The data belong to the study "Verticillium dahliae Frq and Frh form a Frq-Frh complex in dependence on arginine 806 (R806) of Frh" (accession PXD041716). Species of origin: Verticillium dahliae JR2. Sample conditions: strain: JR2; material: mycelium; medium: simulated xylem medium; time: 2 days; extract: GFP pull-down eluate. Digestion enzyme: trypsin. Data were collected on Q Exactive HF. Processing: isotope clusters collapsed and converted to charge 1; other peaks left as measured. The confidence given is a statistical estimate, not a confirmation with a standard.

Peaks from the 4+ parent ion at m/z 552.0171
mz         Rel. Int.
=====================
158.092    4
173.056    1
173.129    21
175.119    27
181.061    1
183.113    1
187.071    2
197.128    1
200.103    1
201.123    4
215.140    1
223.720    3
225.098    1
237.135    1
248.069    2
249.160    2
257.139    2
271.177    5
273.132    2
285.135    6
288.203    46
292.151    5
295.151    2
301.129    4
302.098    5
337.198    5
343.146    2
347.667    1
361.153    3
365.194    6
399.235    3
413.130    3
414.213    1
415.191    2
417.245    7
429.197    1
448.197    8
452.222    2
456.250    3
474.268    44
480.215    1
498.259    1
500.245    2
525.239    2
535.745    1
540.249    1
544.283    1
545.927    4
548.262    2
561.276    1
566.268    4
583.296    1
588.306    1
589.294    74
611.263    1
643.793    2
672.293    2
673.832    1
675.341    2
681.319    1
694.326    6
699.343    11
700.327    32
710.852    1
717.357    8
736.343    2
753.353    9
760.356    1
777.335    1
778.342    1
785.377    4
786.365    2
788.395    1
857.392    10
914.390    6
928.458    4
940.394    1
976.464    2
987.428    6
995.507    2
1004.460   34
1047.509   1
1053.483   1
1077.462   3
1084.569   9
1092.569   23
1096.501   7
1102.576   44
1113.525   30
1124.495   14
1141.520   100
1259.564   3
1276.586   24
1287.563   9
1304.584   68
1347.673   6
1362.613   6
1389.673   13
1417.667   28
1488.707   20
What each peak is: 1141.52 [b10], 589.29 [y5], 1304.58 [b11], 288.20 [y2], 474.27 [y4], 1004.46 [b9], 700.33 [y6-NH3], 1113.53 [a10], 1417.67 [b12], 175.12 [y1], 1276.59 [a11], 1488.71 [b13], 1124.50 [b10-NH3], 1389.67 [a12], 699.34 [y6-H2O], 857.39 [b8], 1287.56 [b11-NH3], 448.20 [internal YFH], 717.36 [y6], 417.25 [y3], 285.14 [internal FH], 694.33 [b7], 987.43 [b9-NH3], 365.19 [b4], 271.18 [y2-NH3], 302.10 [internal N[Deamidated]GE], 337.20 [a4], 158.09 [y1-NH3], 566.27 [b6], 301.13 [internal HY], 399.24 [y3-H2O], 548.26 [b6-H2O], 295.15 [y5 2+], 452.22 [b5], 736.34 [b13-NH3 2+], 643.79 [b11-H2O 2+], 257.14 [internal FH-CO], 187.07 [internal GE], 976.46 [a9], 429.20 [b8 2+], 611.26 [internal YFHY], 200.10 [internal AQ], 173.06 [internal N[Deamidated]G], 788.40 [y7], 1047.51 [y9-NH3], 347.67 [b7 2+], 225.10 [internal HS], 414.21 [internal HYL], 237.14 [internal VH]
Putative IDs:
* AGVHSNQYFHYLAQN[Deamidated]GEIR (prob. 0.99)
Modified residues: deamidation on N15 | Monoisotopic mass: 2204.0399 Da | Precursor error: -0.3 ppm | Intensity explained: 76% | Organism: Verticillium dahliae | Order not shown by the fragments: A1-H4